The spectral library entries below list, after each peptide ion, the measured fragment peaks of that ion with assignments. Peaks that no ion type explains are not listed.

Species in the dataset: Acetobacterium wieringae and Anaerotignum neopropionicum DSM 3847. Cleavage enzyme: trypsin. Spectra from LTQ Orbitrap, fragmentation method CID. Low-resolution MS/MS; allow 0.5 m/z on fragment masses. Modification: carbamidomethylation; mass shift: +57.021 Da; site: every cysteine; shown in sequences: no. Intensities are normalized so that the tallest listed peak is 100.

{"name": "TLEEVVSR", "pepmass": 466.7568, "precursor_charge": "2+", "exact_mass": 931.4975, "peaks": [[187.00,25,"a(2)"],[215.08,17,"b(2)"],[262.10,13,"y(2)"],[359.79,5,"y(6)++"],[361.05,14,"y(3)"],[457.51,30,"prec-H2O++"],[572.47,49,"b(5)"],[589.32,24,"y(5)"],[718.65,100,"y(6)"]]}
Reliability: 98%

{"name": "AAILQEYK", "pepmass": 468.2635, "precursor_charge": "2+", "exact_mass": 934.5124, "peaks": [[142.88,5,"b(2)"],[147.01,3,"y(1)"],[256.03,19,"b(3)"],[310.30,16,"y(2)"],[369.05,13,"b(4)"],[397.27,68,"y(6)++"],[421.36,3,"y(3)-H2O"],[432.81,2,"y(7)++"],[439.28,15,"y(3)"],[459.19,8,"prec-H2O++"],[497.26,4,"b(5)"],[549.40,4,"y(4)-H2O"],[567.33,64,"y(4)"],[609.34,3,"b(6)-NH3"],[626.34,10,"b(6)"],[680.33,100,"y(5)"],[789.29,11,"b(7)"],[793.48,82,"y(6)"]]}
Reliability: 99%